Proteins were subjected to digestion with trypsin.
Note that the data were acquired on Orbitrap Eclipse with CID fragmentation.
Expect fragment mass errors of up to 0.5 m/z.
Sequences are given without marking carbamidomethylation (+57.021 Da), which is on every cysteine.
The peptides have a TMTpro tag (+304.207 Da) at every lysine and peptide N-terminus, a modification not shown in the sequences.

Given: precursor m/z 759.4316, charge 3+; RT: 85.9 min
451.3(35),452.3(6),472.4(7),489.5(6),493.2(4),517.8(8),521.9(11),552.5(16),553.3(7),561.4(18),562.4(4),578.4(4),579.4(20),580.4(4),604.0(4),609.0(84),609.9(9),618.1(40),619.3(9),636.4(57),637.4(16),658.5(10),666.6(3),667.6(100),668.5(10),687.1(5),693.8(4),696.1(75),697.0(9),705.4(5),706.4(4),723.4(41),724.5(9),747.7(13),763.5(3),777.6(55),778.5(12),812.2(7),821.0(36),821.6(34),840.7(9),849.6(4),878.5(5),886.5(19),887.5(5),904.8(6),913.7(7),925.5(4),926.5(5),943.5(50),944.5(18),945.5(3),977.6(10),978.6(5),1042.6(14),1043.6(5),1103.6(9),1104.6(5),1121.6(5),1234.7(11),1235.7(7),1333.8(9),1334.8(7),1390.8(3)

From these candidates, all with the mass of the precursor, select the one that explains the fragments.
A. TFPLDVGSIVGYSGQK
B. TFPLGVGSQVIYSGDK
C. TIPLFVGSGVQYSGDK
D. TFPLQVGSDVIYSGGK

Answer: A (TFPLDVGSIVGYSGQK).

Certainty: 0.99
Peak annotations:
451.3  y1+
452.3  y1+ 13C
472.4  y6++
521.9  y7++
552.5  b8-H2O++
561.4  b8++ or y2-H2O+
578.4  y8++
579.4  y2+
580.4  y2+ 13C
609.0  b9-H2O++
618.1  b9++
636.4  y3+
637.4  y3+ 13C
658.5  b10-H2O++
667.6  b10++
687.1  b11-H2O++
696.1  b11++
705.4  y4-H2O+
723.4  y4+
724.5  y4+ 13C
763.5  b4+
777.6  b12++
812.2  b13-H2O++
821.0  b13++
840.7  b14-H2O++
849.6  b14++
878.5  b5+
886.5  y5+
887.5  y5+ 13C
913.7  b15++
925.5  y6-H2O+
926.5  y6-NH3+
943.5  y6+
944.5  y6+ 13C
977.6  b6+
978.6  b6+ 13C
1042.6  y7+
1043.6  y7+ 13C
1103.6  b8-H2O+
1104.6  b8-H2O+ 13C
1121.6  b8+
1234.7  b9+
1235.7  b9+ 13C
1333.8  b10+
1334.8  b10+ 13C
1390.8  b11+